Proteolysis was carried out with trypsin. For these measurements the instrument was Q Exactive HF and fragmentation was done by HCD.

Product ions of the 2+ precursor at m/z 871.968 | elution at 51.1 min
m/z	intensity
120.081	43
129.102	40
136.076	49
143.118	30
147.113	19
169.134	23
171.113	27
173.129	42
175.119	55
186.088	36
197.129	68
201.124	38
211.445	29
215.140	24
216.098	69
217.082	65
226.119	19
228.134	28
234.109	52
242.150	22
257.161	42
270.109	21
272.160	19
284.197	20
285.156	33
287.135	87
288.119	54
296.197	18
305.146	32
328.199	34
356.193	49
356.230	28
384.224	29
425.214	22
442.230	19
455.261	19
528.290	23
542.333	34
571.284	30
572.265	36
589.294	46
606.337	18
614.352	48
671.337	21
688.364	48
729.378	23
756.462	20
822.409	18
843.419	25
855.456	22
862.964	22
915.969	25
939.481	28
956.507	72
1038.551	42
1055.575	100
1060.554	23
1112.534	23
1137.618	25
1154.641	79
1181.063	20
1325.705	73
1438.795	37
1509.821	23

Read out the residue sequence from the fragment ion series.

Precursor m/z = 871.968, charge = 2+, neutral mass = 1741.921 Da.

y-ion series, C-terminus onward, starting at 19.018 (water plus a proton):
y2 234.109: +215.091 = tentatively N + T, or Q + S, order unknown
y3 305.146: +71.037 = A
y(n) 589.294: +284.148 = tentatively Q + R, order unknown
y(n) 688.364: +99.070 = V
Remainder from the last y ion to MH+: 1054.56 = a gap, left open

b ions: N-terminus first, starting mass one proton (1.007):
b2 201.124: +200.117 = tentatively L/I + S, or T + V, order unknown
b3 272.160: +71.036 = A
b(n) 614.352: +342.192 = tentatively R + W, order unknown
b(n) 729.378: +115.026 = D
b(n) 843.419: +114.041 = N
b(n) 956.507: +113.088 = L/I
b(n) 1055.575: +99.068 = V
b(n) 1154.641: +99.066 = V
b(n) 1325.705: +171.064 = tentatively G + N, order unknown
b(n) 1438.795: +113.090 = L/I
b(n) 1509.821: +71.026 = A
Step from the final b ion to the whole peptide (MH+ - H2O): 215.10 = tentatively N + T, or Q + S, order unknown

Partial sequence: [200.117 Da]A[342.192 Da]DNLVV[171.064 Da]LA[215.091 Da]. L = Leu or Ile.

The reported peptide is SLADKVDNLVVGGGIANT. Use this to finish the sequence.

200.117 Da is SL, whose residues add up to 200.116.
342.192 Da is DKV, whose residues add up to 342.190.
171.064 Da is GGG, whose residues add up to 171.064.
215.091 Da is NT, whose residues add up to 215.091.
Calculated mass 1741.921 Da; observed 1741.921 Da.

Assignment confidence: 99%
Explained peaks: 234.109 [y2], 305.146 [y3], 589.294 [y7], 688.364 [y8], 201.124 [b2], 272.160 [b3], 614.352 [b6], 729.378 [b7], 843.419 [b8], 956.507 [b9], 1055.575 [b10], 528.290 [b10^2], 1154.641 [b11], 606.337 [b12^2], 1325.705 [b14], 1438.795 [b15], 1509.821 [b16], 216.098 [y2-18], 217.082 [y2-17], 287.135 [y3-18], 288.119 [y3-17], 571.284 [y7-18], 572.265 [y7-17], 671.337 [y8-17], 939.481 [b9-17], 1038.551 [b10-17], 1137.618 [b11-17], 173.129 [a2], 862.964 [precursor-18^2], 143.118 [GI-28 internal], 171.113 [GI internal], 186.088 [AN internal], 228.134 [NL internal], 242.150 [GIA internal], 285.156 [GGGI internal], 356.193 [GIAN internal], 442.230 [VDNL internal]